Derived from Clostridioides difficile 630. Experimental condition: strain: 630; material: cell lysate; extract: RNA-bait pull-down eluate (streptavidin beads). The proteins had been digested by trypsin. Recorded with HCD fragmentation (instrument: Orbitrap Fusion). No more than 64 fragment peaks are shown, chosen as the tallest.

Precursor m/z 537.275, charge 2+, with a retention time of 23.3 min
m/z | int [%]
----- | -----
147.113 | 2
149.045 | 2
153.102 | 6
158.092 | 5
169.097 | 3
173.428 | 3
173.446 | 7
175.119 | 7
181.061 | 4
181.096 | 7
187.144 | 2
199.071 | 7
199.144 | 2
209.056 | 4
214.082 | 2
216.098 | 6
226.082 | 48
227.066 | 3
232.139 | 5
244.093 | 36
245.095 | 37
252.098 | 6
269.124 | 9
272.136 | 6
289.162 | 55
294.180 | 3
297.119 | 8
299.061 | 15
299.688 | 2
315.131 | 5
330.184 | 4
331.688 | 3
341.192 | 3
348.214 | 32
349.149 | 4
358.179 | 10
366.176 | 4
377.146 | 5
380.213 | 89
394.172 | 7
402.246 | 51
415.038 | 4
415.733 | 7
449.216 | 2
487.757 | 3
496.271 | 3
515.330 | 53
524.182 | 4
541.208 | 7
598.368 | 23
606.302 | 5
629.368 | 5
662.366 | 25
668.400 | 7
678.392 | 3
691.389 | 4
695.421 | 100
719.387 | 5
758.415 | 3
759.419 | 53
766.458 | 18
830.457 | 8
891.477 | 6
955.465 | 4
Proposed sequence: ENAPM(ox)IIGGR
Posterior probability: 0.99
Formula: C44H76N14O15S
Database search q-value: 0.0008
Precursor neutral mass: 1072.535 Da
Marked peaks: 175.119 is y1; 232.139 is y2; 289.162 is y3; 402.246 is y4; 515.330 is y5; 662.366 is y6; 331.688 is y6++; 759.419 is y7; 380.213 is y7++; 830.457 is y8; 415.733 is y8++; 244.093 is b2; 315.131 is b3; 158.092 is y1-NH3; 272.136 is y3-NH3; 598.368 is y6-CH4SO; 299.688 is y6-CH4SO++; 695.421 is y7-CH4SO; 348.214 is y7-CH4SO++; 766.458 is y8-CH4SO; 226.082 is b2-H2O; 227.066 is b2-NH3; 297.119 is b3-H2O; 394.172 is b4-H2O; 541.208 is b5-H2O; 216.098 is a2; 169.097 is internal AP; 245.095 is internal PM(ox); 358.179 is internal PM(ox)I